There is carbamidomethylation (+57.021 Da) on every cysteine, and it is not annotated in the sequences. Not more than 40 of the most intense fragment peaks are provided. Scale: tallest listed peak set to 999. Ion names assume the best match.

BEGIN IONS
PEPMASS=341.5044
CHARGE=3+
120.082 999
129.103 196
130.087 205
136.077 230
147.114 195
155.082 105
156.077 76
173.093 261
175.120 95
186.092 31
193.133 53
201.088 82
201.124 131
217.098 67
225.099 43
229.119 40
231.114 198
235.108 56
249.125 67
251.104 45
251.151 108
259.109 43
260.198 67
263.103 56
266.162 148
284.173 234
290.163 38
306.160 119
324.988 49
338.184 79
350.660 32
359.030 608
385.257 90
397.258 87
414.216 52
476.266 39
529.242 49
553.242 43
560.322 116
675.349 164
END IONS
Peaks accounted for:
m/z 120.08: imm(F)
m/z 129.10: y1-H2O
m/z 130.09: y1-NH3
m/z 136.08: imm(Y)
m/z 147.11: y1
m/z 173.09: a2
m/z 201.09: b2
m/z 235.11: FD-CO internal
m/z 251.15: LH internal
m/z 263.10: FD internal
m/z 266.16: y2-H2O
m/z 284.17: y2
m/z 397.26: y3
m/z 414.22: YLH internal
m/z 529.24: DYLH internal
m/z 560.32: y4
m/z 675.35: y5
ID: AEFDYLHK (0.99)
Formula: C48H67N11O14
Theoretical neutral mass: 1021.4869 Da
Share of listed intensity explained: 60%

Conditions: Source organism: Arabidopsis thaliana. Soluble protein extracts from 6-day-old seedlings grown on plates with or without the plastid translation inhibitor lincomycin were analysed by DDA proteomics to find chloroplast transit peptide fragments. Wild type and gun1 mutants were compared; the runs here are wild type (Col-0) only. Sample conditions: strain: Col-0; genotype: wild type; material: seedlings (cotyledons); treatment: lincomycin; time: 6 days after sowing; extract: soluble protein fraction. Protein digestion was performed with trypsin. Instrument | Q Exactive.